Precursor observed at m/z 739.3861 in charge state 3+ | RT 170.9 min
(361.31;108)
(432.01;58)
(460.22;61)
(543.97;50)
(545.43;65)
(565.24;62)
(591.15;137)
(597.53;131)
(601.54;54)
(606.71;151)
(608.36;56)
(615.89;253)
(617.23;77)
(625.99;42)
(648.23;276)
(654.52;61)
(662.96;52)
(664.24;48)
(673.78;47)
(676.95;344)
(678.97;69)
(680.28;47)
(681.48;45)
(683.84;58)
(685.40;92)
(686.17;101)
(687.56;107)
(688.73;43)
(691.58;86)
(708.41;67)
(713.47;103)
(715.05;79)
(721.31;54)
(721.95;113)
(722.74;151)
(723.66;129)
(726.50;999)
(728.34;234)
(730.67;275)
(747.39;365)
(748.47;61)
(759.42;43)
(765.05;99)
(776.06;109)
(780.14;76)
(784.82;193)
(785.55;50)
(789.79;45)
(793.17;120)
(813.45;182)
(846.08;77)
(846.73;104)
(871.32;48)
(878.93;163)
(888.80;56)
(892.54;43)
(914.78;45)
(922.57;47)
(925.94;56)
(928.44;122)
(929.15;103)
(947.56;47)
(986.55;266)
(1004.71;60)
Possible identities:
1. [+229.1629]-ALFFYDPEGTVVGMVWR (almost certain, 99%)
Modifications: a TMT 6/10/11-plex tag on the N-terminus; Monoisotopic mass: 2215.1339 Da; Matched intensity: 53%; Bonds covered: 9 of 16; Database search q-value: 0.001; From protein: Nucleolar RNA-associated family protein (PAPYR_12486, A0ABQ8U1U5); Protein's organism: Paratrimastix pyriformis
Peak assignments:
y2	361.31
y3	460.22
y4	591.15
y5	648.23
y6	747.39
y8	947.56
y11^2	615.89
b4	708.41
b6	986.55
b10^2	686.17
b12^2	784.82
b13^2	813.45
b14^2	878.93
b15^2	928.44
b10-H2O^2	676.95
b11-H2O^2	726.50
b12-H2O^2	776.06
b8^2 or y11-H2O^2	606.71
y6 isotope	748.47

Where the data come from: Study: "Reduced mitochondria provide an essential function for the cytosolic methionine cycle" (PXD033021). Biological source: Paratrimastix pyriformis. Experimental condition: material: cells; tmt channels: differential centrifugation subcellular fractions (LOPIT). Enzyme: trypsin. Which instrument and fragmentation? Orbitrap Fusion and CID. Low-resolution MS/MS; allow 0.5 m/z on fragment masses.